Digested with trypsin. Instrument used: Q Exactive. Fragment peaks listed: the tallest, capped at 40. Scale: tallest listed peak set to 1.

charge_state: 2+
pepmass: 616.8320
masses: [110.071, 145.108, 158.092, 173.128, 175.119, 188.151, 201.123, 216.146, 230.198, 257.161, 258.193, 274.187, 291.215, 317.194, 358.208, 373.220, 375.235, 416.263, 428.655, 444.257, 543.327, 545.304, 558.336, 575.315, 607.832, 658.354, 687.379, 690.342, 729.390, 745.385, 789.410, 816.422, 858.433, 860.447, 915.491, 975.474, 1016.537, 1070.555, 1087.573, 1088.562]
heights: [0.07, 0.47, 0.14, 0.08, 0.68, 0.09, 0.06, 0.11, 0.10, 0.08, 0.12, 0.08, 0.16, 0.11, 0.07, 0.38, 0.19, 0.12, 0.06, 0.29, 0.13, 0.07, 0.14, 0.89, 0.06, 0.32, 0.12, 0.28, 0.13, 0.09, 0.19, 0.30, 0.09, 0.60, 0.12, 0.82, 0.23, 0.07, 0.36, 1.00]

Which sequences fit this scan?
(itraq4)-IDAVDAETVR [99%]

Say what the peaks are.
575.32 is y5, 975.47 is y9, 175.12 is y1, 860.45 is y8, 145.11 is whole tag, 373.22 is b2, 658.35 is b5, 444.26 is b3, 690.34 is y6, 789.41 is y7, 375.24 is y3, 158.09 is y1-NH3, 543.33 is b4, 729.39 is b6, 258.19 is b1, 416.26 is a3, 230.20 is a1, 858.43 is b7, 257.16 is y2-NH3, 173.13 is internal-TV-CO, 274.19 is y2, 358.21 is y3-NH3, 201.12 is internal-TV, 607.83 is prec-H2O 2+

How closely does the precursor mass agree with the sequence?
Calculated m/z 616.8338 implies an error of -2.9 ppm.

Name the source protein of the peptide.
Mitochondrial-processing peptidase subunit beta (Pmpcb, Q9CXT8), residues 442 to 451.

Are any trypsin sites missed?
Count: 0.